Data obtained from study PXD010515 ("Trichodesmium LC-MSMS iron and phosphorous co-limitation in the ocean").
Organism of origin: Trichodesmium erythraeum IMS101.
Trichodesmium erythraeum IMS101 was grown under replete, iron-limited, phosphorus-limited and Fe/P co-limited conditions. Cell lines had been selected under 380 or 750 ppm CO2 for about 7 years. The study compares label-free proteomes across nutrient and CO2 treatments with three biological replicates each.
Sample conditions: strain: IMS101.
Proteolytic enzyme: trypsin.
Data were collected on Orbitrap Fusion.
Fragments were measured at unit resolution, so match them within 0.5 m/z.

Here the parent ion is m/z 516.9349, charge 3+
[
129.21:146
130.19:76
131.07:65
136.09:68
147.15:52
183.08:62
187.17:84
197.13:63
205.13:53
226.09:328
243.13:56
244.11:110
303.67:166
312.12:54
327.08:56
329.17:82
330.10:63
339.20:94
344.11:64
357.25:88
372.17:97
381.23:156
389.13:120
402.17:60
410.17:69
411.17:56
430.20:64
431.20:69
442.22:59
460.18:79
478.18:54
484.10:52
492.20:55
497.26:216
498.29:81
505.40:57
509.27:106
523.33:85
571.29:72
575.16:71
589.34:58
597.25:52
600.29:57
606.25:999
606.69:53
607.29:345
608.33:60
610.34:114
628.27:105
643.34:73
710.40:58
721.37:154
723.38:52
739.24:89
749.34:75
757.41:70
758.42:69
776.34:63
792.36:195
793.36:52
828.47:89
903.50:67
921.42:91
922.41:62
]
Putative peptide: DKIGTIEADPQYAK (almost certain, 99%)
PTMs: none
Chemical formula: C68H109N17O24
Calculated mass: 1547.7831 Da
Observed mass: 1547.783 Da
Residues the ladder does not order: D1-K2, G4-I6, Y12-A13
Labelled peaks:
y5	606.25
b2-H2O	226.09
b5-H2O	497.26
y7	792.36
y5(2+)	303.67
y3	381.23
y6	721.37
b6-H2O	610.34
b2	244.11
y4	509.27
b6	628.27
b3-H2O	339.20
y8	921.42
b8	828.47
b3	357.25
a3	329.17
b7	757.41
imm. Y	136.09
y8 iso1	922.41
y4-NH3	492.20
y1	147.15
y7 iso1	793.36